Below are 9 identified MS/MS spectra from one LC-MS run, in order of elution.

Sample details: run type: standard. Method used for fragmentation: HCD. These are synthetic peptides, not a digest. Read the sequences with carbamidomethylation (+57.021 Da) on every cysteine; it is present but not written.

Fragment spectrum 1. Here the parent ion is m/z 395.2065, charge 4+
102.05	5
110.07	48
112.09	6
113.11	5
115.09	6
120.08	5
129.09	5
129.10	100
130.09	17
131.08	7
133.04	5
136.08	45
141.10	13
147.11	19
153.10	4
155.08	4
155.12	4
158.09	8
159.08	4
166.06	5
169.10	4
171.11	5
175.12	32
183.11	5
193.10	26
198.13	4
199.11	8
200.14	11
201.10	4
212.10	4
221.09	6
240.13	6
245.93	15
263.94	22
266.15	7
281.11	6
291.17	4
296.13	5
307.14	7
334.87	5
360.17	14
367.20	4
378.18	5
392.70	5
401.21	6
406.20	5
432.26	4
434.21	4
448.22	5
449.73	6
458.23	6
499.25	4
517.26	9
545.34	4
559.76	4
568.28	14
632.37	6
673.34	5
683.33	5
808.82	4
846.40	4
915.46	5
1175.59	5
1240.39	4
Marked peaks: {"y1": 147.11, "y3": 291.17, "y5": 517.26, "y7^2": 401.21, "y8": 915.46, "y8^2": 458.23, "y10^2": 568.28, "y1-H2O": 129.10, "y1-NH3": 130.09, "y5-H2O": 499.25, "y7-NH3^2": 392.70, "y8-NH3^2": 449.73, "y10-NH3^2": 559.76, "a2": 200.14, "imm(E)": 102.05, "imm(R-NH3)": 112.09, "imm(Y)": 136.08}
Plausible peptides:
#1 NLSKGYNQRPEGSK 0.90
Calculated monoisotopic mass: 1576.7958 Da
Precursor mass error: +0.7 ppm
Precursor neutral mass: 1576.797 Da

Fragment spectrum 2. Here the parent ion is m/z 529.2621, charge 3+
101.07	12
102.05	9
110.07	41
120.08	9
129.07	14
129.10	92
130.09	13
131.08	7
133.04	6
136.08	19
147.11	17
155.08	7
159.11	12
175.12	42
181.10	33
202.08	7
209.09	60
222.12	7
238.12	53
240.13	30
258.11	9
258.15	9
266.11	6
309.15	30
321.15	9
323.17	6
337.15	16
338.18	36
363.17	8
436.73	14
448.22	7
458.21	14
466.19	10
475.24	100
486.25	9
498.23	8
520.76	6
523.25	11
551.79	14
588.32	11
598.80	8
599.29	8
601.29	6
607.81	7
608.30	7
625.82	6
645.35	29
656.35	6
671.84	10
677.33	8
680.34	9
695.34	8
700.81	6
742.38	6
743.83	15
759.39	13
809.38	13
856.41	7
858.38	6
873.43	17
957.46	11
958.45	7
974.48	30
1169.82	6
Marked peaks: {"y1": 175.12, "y2": 338.18, "y3": 475.24, "y3^2": 238.12, "y4": 588.32, "y5": 645.35, "y5^2": 323.17, "y6": 759.39, "y7": 873.43, "y8": 974.48, "y9^2": 551.79, "y12^2": 680.34, "y2-NH3": 321.15, "y3-NH3": 458.21, "y6-NH3": 742.38, "y7-NH3": 856.41, "y8-NH3": 957.46, "y10-NH3^2": 607.81, "y12-NH3^2": 671.84, "b2-H2O": 209.09, "b3-H2O": 266.11, "b4-H2O": 337.15, "b5-H2O": 466.19, "b7-H2O": 695.34, "b8-H2O": 809.38, "a1": 102.05, "parent-H2O^3": 523.25, "internal GA-CO": 101.07, "internal GA": 129.07, "internal PG": 155.08, "internal EK-H2O": 240.13, "internal GAE": 258.11, "internal EK": 258.15, "imm(H)": 110.07, "imm(Y)": 136.08}
Plausible peptides:
#1 EPGAEKTNNGIHYR 0.99
Calculated monoisotopic mass: 1584.7645 Da
Precursor mass error: +0.0 ppm
Precursor neutral mass: 1584.764 Da

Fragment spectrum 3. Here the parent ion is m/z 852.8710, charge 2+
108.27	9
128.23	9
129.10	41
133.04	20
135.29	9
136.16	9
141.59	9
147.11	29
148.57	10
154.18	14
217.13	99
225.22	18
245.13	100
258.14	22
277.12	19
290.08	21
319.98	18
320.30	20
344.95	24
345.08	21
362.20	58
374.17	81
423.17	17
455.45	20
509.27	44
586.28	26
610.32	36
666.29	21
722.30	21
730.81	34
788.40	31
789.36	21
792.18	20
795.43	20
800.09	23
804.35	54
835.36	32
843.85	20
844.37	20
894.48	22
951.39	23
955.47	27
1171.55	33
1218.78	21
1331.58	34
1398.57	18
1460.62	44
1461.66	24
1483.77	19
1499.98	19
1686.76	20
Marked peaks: {"y1": 147.11, "y3": 362.20, "y4": 509.27, "y5": 610.32, "y7": 795.43, "y8": 955.47, "y10": 1171.55, "y10^2": 586.28, "y11": 1331.58, "y11^2": 666.29, "y12": 1460.62, "y12^2": 730.81, "y13^2": 804.35, "b2": 245.13, "b3": 374.17, "y1-H2O": 129.10, "y2-NH3": 258.14, "y12-NH3^2": 722.30, "a2": 217.13, "parent-NH3^2": 844.37, "internal FE": 277.12, "internal EC": 290.08, "imm(C(cam))": 133.04}
Plausible peptides:
#1 PFECSECGKTFSQK 0.99
Calculated monoisotopic mass: 1703.7283 Da
Precursor mass error: -0.5 ppm
Precursor neutral mass: 1703.727 Da

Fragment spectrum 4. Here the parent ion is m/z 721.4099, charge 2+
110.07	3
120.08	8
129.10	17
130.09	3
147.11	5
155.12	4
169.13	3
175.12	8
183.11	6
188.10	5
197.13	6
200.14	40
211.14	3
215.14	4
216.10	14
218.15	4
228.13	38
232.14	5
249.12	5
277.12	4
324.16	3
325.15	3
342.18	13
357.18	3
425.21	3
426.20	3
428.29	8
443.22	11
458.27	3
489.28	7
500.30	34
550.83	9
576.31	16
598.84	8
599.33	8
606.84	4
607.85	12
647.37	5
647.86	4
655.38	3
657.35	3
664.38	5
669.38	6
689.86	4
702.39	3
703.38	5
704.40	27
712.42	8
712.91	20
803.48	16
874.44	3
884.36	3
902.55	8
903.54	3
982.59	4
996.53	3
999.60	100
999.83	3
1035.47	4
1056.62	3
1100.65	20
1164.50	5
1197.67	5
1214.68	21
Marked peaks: {"y1": 175.12, "y5": 489.28, "y6": 576.31, "y7": 704.40, "y8": 803.48, "y9": 902.55, "y10": 999.60, "y10^2": 500.30, "y11": 1100.65, "y11^2": 550.83, "y12": 1214.68, "y12^2": 607.85, "y13^2": 664.38, "b2": 228.13, "b3": 342.18, "b4": 443.22, "y12-NH3": 1197.67, "y12-H2O^2": 598.84, "y12-NH3^2": 599.33, "y13-H2O^2": 655.38, "b3-H2O": 324.16, "b3-NH3": 325.15, "b4-H2O": 425.21, "b4-NH3": 426.20, "a2": 200.14, "internal PV-CO": 169.13, "internal NT-CO": 188.10, "internal PV": 197.13, "internal NT": 216.10}
Plausible peptides:
#1 NLNTPVVKSSGGLR 0.99
Calculated monoisotopic mass: 1440.8049 Da
Precursor mass error: +0.3 ppm
Precursor neutral mass: 1440.805 Da

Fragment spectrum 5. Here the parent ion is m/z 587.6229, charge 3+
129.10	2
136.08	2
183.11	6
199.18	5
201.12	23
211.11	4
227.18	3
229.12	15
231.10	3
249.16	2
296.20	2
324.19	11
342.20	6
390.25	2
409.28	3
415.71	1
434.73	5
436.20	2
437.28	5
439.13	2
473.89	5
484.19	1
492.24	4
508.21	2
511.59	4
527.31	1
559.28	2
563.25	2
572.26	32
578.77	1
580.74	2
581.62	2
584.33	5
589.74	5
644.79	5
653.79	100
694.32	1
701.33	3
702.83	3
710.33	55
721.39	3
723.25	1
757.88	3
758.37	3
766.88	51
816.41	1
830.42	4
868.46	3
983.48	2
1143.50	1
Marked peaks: {"y3": 390.25, "y4": 527.31, "y5": 584.33, "y6": 721.39, "y7": 868.46, "y7^2": 434.73, "y8": 983.48, "y8^2": 492.24, "y9^2": 572.26, "y10^2": 653.79, "y11^2": 710.33, "y11^3": 473.89, "y12^2": 766.88, "y12^3": 511.59, "y13^2": 816.41, "b2": 229.12, "b3": 342.20, "y1-H2O": 129.10, "y9-H2O^2": 563.25, "y10-H2O^2": 644.79, "y11-H2O^2": 701.33, "y12-H2O^2": 757.88, "y12-NH3^2": 758.37, "b2-H2O": 211.11, "b3-H2O": 324.19, "b4-H2O": 437.28, "a2": 201.12, "parent-H2O^3": 581.62, "internal LL-CO": 199.18, "internal LL": 227.18, "internal YCD": 439.13, "imm(Y)": 136.08}
Plausible peptides:
#1 EVLLYCDFHGHSRK 0.99
Calculated monoisotopic mass: 1759.8464 Da
Precursor mass error: +0.3 ppm
Precursor neutral mass: 1759.847 Da

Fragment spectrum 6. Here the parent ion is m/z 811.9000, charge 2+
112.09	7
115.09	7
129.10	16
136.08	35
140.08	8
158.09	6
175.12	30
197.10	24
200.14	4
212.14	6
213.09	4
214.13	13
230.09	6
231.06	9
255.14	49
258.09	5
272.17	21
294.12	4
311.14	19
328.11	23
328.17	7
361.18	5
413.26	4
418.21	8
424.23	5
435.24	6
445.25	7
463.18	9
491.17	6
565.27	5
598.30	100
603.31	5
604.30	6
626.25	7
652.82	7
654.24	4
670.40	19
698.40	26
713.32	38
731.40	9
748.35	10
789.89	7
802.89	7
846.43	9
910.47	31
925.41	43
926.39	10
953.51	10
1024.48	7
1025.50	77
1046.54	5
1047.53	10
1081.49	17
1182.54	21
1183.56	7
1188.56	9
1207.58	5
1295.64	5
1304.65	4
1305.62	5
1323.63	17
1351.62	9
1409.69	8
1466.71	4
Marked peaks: {"y1": 175.12, "y2": 272.17, "y3": 435.24, "y4": 598.30, "y5": 713.32, "y7": 925.41, "y8": 1024.48, "y9": 1081.49, "y10": 1182.54, "b2": 214.13, "b3": 328.17, "b7": 698.40, "b9": 910.47, "b10": 1025.50, "b11": 1188.56, "b12": 1351.62, "y1-NH3": 158.09, "y2-NH3": 255.14, "y3-NH3": 418.21, "b2-NH3": 197.10, "b3-NH3": 311.14, "b4-NH3": 424.23, "a7": 670.40, "a12": 1323.63, "parent-H2O^2": 802.89, "internal PD": 213.09, "internal PDD": 328.11, "internal PDDY": 491.17, "internal PDDYY": 654.24, "imm(R-NH3)": 112.09, "imm(Y)": 136.08}
Plausible peptides:
#1 GRNLTGVPDDYYPR 0.99
Calculated monoisotopic mass: 1621.7849 Da
Precursor mass error: +0.4 ppm
Precursor neutral mass: 1621.785 Da
Another precursor seems to contribute: DDSPCSLDKLEADR (2+), giving b2 231.06, y3 361.18, y6 731.40, y7 846.43, y9 1046.54

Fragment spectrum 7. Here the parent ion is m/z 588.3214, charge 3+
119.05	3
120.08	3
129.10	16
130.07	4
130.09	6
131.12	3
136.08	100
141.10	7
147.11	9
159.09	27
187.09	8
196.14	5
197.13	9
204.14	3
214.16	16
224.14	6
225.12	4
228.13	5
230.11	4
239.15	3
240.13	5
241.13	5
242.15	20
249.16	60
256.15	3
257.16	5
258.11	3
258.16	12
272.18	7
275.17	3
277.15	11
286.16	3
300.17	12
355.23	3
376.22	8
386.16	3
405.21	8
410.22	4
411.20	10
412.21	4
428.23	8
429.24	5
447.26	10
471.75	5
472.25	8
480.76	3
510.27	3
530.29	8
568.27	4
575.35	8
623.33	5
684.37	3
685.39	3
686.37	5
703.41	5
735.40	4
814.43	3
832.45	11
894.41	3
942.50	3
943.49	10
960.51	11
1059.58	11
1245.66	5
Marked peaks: {"y1": 147.11, "y2": 275.17, "y3": 376.22, "y4": 447.26, "y5": 575.35, "y6": 703.41, "y7": 832.45, "y8": 960.51, "y8^2": 480.76, "y9": 1059.58, "y9^2": 530.29, "y10": 1245.66, "y10^2": 623.33, "b2": 277.15, "b3": 405.21, "y1-H2O": 129.10, "y1-NH3": 130.09, "y2-H2O": 257.16, "y4-H2O": 429.24, "y8-H2O": 942.50, "y8-NH3": 943.49, "y8-H2O^2": 471.75, "y8-NH3^2": 472.25, "y12-NH3^2": 735.40, "a2": 249.16, "internal LQ-CO": 214.16, "internal VQ": 228.13, "internal TQ": 230.11, "internal LQ": 242.15, "internal QE": 258.11, "internal LW-CO": 272.18, "internal WV": 286.16, "internal LW": 300.17, "internal LQL": 355.23, "internal QLW": 428.23, "imm(Y)": 136.08, "imm(W)": 159.09}
Plausible peptides:
#1 YLQLWVQEQKATQK 0.99
Calculated monoisotopic mass: 1761.9414 Da
Precursor mass error: +0.6 ppm
Precursor neutral mass: 1761.942 Da

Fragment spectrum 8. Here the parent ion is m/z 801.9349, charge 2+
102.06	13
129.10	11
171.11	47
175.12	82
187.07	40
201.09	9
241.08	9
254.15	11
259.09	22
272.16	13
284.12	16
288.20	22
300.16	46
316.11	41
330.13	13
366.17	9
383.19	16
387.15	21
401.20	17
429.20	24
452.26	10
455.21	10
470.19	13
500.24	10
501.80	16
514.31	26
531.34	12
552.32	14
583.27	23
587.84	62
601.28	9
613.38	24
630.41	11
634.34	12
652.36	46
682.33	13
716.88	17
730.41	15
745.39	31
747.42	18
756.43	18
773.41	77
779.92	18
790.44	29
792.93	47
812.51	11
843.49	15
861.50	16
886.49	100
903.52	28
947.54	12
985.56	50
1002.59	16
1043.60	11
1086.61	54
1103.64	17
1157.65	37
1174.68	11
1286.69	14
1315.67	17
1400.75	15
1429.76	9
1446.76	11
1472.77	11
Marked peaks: {"y1": 175.12, "y2": 288.20, "y4": 531.34, "y5": 630.41, "y6": 790.44, "y7": 903.52, "y7^2": 452.26, "y8": 1002.59, "y8^2": 501.80, "y9": 1103.64, "y9^2": 552.32, "y10": 1174.68, "y10^2": 587.84, "y11^2": 652.36, "y12^2": 716.88, "y13^2": 745.39, "b2": 171.11, "b3": 300.16, "b4": 429.20, "b5": 500.24, "b6": 601.28, "b12": 1315.67, "y4-NH3": 514.31, "y5-NH3": 613.38, "y6-NH3": 773.41, "y7-NH3": 886.49, "y8-NH3": 985.56, "y9-NH3": 1086.61, "y10-NH3": 1157.65, "y11-NH3": 1286.69, "b6-H2O": 583.27, "a3": 272.16, "a4": 401.20, "parent-H2O^2": 792.93, "internal GE": 187.07, "internal EA": 201.09, "internal EE-H2O": 241.08, "internal EE": 259.09, "internal GEE": 316.11, "internal EEA": 330.13, "internal GEEA": 387.15, "imm(E)": 102.06}
Plausible peptides:
#1 LGEEATVLCVSRLR 0.99
Calculated monoisotopic mass: 1601.8559 Da
Precursor mass error: -0.4 ppm
Precursor neutral mass: 1601.855 Da

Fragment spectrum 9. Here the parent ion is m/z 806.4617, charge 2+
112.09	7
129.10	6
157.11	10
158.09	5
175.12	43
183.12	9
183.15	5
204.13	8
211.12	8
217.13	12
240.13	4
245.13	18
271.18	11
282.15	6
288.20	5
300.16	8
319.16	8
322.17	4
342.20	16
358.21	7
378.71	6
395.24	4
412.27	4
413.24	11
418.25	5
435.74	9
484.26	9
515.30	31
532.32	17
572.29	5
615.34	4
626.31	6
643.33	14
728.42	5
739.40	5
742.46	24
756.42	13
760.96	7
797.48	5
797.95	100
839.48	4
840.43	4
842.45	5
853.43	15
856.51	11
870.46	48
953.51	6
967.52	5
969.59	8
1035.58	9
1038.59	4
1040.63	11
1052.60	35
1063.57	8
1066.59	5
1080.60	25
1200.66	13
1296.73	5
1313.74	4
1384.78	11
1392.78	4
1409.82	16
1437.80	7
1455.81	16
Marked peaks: {"y1": 175.12, "y2": 288.20, "y4": 532.32, "y6": 742.46, "y7": 856.51, "y8": 969.59, "y9": 1040.63, "y10": 1200.66, "y11": 1313.74, "y12": 1384.78, "y13": 1455.81, "b4": 412.27, "b5": 572.29, "b6": 643.33, "b7": 756.42, "b7^2": 378.71, "b8": 870.46, "b8^2": 435.74, "b9": 967.52, "b9^2": 484.26, "b10": 1080.60, "b13": 1437.80, "y1-H2O": 157.11, "y1-NH3": 158.09, "y2-NH3": 271.18, "y3-NH3": 418.25, "y4-NH3": 515.30, "y7-NH3": 839.48, "b2-NH3": 211.12, "b3-NH3": 282.15, "b4-NH3": 395.24, "b6-NH3": 626.31, "b7-NH3": 739.40, "b8-NH3": 853.43, "b10-NH3": 1063.57, "a6": 615.34, "a7": 728.42, "a10": 1052.60, "a13": 1409.82, "parent-NH3^2": 797.95, "internal PF-CO": 217.13, "internal PF": 245.13, "internal LPF": 358.21, "imm(R-NH3)": 112.09}
Plausible peptides:
#1 RAALCALNPLPFLR 0.99
Calculated monoisotopic mass: 1610.9079 Da
Precursor mass error: +0.6 ppm
Precursor neutral mass: 1610.909 Da